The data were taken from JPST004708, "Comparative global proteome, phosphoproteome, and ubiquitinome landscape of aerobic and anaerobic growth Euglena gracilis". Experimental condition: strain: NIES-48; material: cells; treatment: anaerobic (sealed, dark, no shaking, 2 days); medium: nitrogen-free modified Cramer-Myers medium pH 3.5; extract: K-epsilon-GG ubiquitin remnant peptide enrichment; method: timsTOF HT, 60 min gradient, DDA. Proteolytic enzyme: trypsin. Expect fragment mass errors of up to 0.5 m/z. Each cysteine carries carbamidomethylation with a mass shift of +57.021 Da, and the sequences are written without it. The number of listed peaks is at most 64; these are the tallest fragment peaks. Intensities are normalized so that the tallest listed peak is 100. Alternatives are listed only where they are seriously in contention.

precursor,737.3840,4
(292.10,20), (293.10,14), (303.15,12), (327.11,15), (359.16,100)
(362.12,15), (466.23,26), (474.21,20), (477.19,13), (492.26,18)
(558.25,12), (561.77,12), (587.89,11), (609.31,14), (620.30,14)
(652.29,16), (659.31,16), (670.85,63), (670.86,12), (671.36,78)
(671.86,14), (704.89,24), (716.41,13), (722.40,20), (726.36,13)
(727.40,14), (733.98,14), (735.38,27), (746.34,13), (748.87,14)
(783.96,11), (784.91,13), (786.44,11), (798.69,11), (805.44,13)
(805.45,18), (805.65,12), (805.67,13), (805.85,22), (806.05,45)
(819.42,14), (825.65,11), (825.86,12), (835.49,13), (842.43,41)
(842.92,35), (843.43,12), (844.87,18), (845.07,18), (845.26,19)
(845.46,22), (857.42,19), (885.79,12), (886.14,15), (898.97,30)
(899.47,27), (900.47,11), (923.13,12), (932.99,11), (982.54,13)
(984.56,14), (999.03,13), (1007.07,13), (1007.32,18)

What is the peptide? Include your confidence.
- YQSLTDK(+114.04)SILDVEPNFFIHIIPDK	0.99

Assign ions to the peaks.
359.16 y3 | 722.40 y6 | 835.49 y7 | 982.54 y8 | 671.36 y11²⁺ | 735.38 y12²⁺ | 784.91 y13²⁺ | 842.43 y14²⁺ | 898.97 y15²⁺ | 999.03 y17²⁺ | 292.10 b2 | 492.26 b4 | 474.21 b4-H2O | 362.12 b3-NH3 or y6²⁺

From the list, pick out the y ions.
y3, y6, y7, y8, y11, y12, y13, y14, y15 and y17.